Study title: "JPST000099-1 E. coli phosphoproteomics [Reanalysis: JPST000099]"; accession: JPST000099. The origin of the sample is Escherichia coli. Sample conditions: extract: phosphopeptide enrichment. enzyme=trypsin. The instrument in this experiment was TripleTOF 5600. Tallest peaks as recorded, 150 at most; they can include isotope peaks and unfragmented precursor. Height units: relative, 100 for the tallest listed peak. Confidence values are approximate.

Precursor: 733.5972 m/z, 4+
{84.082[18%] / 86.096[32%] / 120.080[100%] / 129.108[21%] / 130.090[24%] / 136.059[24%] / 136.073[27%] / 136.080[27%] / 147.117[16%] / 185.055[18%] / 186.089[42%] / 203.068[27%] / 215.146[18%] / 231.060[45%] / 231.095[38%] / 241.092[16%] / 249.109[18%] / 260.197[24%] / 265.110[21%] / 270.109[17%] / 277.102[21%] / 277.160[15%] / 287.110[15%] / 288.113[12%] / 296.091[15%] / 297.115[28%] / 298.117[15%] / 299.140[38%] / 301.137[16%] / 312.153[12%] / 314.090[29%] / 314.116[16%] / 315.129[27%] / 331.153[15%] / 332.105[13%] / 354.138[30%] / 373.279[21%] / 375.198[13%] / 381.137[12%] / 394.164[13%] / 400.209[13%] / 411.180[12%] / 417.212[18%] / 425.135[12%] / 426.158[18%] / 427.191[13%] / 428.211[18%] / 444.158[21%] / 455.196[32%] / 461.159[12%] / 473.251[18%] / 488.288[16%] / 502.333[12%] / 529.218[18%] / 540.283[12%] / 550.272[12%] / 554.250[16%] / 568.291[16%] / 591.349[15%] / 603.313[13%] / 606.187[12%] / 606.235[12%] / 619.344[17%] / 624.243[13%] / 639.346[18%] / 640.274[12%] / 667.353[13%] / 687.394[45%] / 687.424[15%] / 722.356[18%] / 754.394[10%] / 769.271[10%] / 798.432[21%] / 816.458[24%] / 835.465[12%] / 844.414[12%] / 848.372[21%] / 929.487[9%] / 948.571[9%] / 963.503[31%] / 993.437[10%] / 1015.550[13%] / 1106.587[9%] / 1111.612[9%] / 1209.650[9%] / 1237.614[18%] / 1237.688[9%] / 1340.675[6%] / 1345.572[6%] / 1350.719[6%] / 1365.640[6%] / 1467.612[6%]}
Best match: DDTEYYLLTSEHVSVSEFEGQEILK (0.90)
Molecular formula: C130H195N29O48
Precursor error: -3.8 ppm
Explained intensity: 33%
From protein: Fumarate hydratase class I, aerobic (fumA, P0AC33)
Position in protein: 17-41
Organism: Escherichia coli
Residues whose order the peaks leave open: Y5-H12, V13-E17, G20-Q21, L24-K25
Peak labels:
260.197: y2
373.279: y3
502.333: y4
687.394: y6
816.458: y7
963.503: y8
231.060: b2
332.105: b3
461.159: b4
1467.612: b12
798.432: y7-H2O
400.209: y7-NH3 2+
473.251: y8-H2O 2+
769.271: b6-H2O
203.068: a2
315.129: int(EGQ)
354.138: int(SEH)
428.211: int(GQEI)
86.096: imm L/I
120.080: imm F
136.073: imm Y